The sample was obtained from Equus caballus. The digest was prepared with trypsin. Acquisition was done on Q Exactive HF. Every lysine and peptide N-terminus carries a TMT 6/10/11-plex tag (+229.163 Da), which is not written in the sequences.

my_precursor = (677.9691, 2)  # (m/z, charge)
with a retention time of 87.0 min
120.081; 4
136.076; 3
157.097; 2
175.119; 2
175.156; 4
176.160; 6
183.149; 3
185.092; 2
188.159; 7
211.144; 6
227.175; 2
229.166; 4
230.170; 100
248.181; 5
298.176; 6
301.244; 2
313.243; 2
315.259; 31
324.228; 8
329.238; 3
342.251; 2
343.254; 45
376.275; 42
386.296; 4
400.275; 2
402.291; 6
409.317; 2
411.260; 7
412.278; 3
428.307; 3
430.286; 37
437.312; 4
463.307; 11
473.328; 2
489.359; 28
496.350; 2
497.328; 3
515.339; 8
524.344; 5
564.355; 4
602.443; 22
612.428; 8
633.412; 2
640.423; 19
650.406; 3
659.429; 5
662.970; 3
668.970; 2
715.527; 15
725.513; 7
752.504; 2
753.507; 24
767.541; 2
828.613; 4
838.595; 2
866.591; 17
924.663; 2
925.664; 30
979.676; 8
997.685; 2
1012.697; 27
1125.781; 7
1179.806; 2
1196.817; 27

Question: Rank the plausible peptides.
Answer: ISPLLLLK
ID confidence: firm

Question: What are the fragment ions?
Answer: int SP-CO = 157.097, int PL-CO = 183.149, int SP = 185.092, int PL = 211.144, int LL = 227.175, whole tag = 230.170, int SPL = 298.176, a1 = 315.259, int PLL = 324.228, b1 = 343.254, y1 = 376.275, a2 = 402.291, int SPLL = 411.260, b2-H2O = 412.278, b2 = 430.286, int PLLL = 437.312, y2 = 489.359, y3 = 602.443, a4 = 612.428, b4 = 640.423, prec-H2O(2+) = 668.970, y4 = 715.527, a5 = 725.513, b5 = 753.507, y5 = 828.613, a6 = 838.595, b6 = 866.591, y6 = 925.664, b7 = 979.676, y7 = 1012.697

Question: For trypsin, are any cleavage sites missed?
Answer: Count: 0.

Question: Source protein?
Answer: Serpin family F member 2 (SERPINF2, A0A9L0TER8), residues 108 to 115.